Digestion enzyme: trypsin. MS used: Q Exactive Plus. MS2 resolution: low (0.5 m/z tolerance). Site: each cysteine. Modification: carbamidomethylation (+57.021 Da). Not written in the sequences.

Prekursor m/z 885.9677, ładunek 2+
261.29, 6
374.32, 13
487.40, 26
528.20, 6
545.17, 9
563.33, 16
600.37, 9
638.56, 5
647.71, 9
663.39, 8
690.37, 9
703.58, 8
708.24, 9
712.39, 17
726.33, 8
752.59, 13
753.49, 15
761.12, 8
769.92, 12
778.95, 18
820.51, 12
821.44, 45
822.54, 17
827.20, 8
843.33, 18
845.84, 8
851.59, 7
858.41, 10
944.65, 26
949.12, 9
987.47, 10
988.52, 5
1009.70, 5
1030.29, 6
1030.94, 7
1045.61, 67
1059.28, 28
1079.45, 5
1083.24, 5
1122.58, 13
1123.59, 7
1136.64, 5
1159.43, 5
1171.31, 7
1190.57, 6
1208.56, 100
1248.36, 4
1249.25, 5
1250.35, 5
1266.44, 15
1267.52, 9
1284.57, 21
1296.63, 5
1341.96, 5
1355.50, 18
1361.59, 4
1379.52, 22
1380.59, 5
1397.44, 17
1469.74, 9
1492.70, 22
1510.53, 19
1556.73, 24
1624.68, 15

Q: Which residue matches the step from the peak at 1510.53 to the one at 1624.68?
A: Difference 114.15, in line with asparagine (N) (residue mass 114.04).

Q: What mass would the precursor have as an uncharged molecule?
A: 1769.921 Da, obtained as 2 × (m/z − 1.00728).

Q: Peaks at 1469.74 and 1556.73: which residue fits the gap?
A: The spacing comes out at 86.99. That corresponds to serine (S), residue mass 87.03.

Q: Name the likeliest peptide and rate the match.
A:
  TISNFYTTNEILLNK	99%

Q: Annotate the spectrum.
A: 261.29: y2, 374.32: y3, 487.40: y4, 545.17: b5-H2O, 563.33: b5, 600.37: y5, 708.24: b6-H2O, 712.39: y6-NH3, 726.33: b6, 769.92: y13-H2O²⁺, 778.95: y13²⁺, 827.20: b7, 843.33: y7, 944.65: y8, 1045.61: y9, 1171.31: b10, 1190.57: y10-H2O, 1208.56: y10, 1266.44: b11-H2O, 1284.57: b11, 1355.50: y11, 1379.52: b12-H2O, 1397.44: b12, 1469.74: y12, 1492.70: b13-H2O, 1510.53: b13, 1556.73: y13, 1624.68: b14